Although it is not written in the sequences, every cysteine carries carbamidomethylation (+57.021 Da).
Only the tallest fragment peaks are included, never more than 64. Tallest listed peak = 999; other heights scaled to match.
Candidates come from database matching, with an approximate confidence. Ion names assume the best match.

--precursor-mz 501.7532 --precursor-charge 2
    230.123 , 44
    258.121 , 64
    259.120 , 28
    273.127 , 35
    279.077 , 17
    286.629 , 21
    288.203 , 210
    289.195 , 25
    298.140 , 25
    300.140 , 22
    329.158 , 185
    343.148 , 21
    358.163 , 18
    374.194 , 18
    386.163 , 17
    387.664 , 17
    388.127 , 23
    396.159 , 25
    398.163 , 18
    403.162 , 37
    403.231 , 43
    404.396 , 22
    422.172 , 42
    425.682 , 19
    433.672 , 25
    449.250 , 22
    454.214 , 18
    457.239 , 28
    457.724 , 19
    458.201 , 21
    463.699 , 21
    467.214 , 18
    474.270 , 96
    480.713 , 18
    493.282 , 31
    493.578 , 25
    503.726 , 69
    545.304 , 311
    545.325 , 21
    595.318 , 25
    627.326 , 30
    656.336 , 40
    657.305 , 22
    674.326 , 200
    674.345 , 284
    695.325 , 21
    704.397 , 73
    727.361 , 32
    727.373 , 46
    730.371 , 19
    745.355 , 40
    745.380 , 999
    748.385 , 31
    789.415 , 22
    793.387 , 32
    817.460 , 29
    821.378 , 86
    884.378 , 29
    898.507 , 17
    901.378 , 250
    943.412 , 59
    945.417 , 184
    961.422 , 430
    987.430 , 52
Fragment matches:
| m/z | ion |
|---|---|
| 288.20 | y2+ +LR |
| 403.23 | y3+ +D |
| 474.27 | y4+ +A |
| 545.30 | y5+ +A |
| 674.35 | y6+ +E |
| 745.38 | y7+ +A |
| 258.12 | b2+ +AW |
| 329.16 | b3+ +A |
| 458.20 | b4+ +E |
| 457.24 | y4-NH3+ |
| 656.34 | y6-H2O+ |
| 727.37 | y7-H2O+ |
| 457.72 | y8-NH3++ |
Peptide matches:
- AWAEAADLR	99%
Mods: none; Monoisotopic mass: 1001.4930 Da; Explained intensity: 49%; Cleavages seen: 6 of 8; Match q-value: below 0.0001; From protein: tRNA modification GTPase MnmE (mnmE, B8GW34); Location: 287-295; Observed mass: 1001.492 Da

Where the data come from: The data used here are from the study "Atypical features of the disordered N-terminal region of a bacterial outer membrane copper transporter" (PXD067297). The sample under study is from Caulobacter vibrioides NA1000. Experimental condition: strain: NA1000; medium: PYE. For digestion, trypsin was used. Which instrument? timsTOF Pro.